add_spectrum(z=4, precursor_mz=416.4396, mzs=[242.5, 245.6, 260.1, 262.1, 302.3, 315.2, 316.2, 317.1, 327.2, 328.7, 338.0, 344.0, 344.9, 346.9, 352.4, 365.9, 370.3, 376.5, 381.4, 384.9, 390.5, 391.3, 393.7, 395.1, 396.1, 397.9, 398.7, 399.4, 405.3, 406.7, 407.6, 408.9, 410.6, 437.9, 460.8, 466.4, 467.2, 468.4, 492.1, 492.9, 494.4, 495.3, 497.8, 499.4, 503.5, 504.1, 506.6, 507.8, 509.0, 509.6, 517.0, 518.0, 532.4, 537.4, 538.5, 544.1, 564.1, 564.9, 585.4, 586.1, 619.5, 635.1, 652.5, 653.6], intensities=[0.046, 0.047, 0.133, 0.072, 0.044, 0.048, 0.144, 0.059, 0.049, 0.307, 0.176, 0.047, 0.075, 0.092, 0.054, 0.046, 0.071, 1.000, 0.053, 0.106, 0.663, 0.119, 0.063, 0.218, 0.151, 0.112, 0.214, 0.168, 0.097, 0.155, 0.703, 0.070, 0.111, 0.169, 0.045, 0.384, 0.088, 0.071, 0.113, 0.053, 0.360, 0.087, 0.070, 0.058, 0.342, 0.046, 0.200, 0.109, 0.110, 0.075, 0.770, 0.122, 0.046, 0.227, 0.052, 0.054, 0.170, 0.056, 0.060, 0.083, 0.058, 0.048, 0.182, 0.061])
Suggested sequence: HEGAVHGGEHDFQSR - 99%
Mods: none
Theoretical neutral mass: 1661.7295 Da
Error: -0.1 ppm
Matched intensity: 39%
Bonds covered: 6 of 14
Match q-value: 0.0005
Neutral mass: 1661.729 Da
Residues whose order the peaks leave open: H1-E2, G3-V5, G7-E9, F12-R15
Annotated peaks: 316.2 [b6²⁺], 376.5 [b11³⁺], 437.9 [b9²⁺], 466.4 [y13³⁺], 494.4 [b5], 495.3 [b5+i], 506.6 [b10²⁺], 517.0 [y9²⁺], 537.4 [y4], 538.5 [y4+i], 564.1 [b11²⁺], 585.4 [y10²⁺], 652.5 [y5], 653.6 [y5+i]

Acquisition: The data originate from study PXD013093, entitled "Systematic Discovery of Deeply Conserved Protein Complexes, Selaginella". Origin (species): Selaginella moellendorffii. Recorded for this sample: run type: fraction series; material: green tissue; extract: native protein extract, size exclusion chromatography; fraction: SEC fraction 23. The digestion used trypsin. MS/MS acquired on Orbitrap Fusion Lumos. MS2 resolution: low (0.5 m/z tolerance).